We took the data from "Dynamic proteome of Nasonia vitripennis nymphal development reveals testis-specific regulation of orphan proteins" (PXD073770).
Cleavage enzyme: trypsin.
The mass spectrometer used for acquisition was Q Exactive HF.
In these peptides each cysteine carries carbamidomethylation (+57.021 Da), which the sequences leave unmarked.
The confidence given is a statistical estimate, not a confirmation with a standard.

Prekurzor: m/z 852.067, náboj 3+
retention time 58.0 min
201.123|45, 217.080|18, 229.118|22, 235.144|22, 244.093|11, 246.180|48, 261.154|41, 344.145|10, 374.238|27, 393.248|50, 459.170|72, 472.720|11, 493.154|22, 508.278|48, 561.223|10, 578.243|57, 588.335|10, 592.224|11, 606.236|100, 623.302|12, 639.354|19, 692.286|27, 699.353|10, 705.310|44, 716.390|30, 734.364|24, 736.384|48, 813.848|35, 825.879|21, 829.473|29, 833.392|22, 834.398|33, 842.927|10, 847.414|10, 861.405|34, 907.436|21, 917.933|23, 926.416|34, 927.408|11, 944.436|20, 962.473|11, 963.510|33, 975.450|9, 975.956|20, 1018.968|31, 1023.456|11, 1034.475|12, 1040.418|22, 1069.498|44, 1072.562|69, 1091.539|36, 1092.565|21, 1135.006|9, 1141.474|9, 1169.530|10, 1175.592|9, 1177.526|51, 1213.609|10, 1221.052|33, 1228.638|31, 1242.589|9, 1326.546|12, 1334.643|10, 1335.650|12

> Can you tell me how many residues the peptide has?
Peptide length = 23 residues.

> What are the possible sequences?
* LSSETSDIAAMNDKEDISCALQR, probability 98%

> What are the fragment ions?
y21++ = 1177.526 | b2+ = 201.123 | y19++ = 1069.498 | y15++ = 861.405 | y22++ = 1221.052 | y18++ = 1018.968 | y6+ = 734.364 | y16++ = 917.933 | b8+ = 833.392 | y14++ = 825.879 | y11+ iso1 = 1335.650 | y8+ = 962.473 | y11+ = 1334.643 | b10+ = 975.450
Probably co-isolated: YVNM[Oxidation]HTDYTGQGVDQLQDVINK, 3+, precursor 852.07. Ions: y2+ = 261.154 | y3+ = 374.238 | y5+ = 588.335 | y6+ = 716.390 | y7+ = 829.473 | b8+ = 1040.418 | y9+ = 1072.562 | b11+ = 1326.546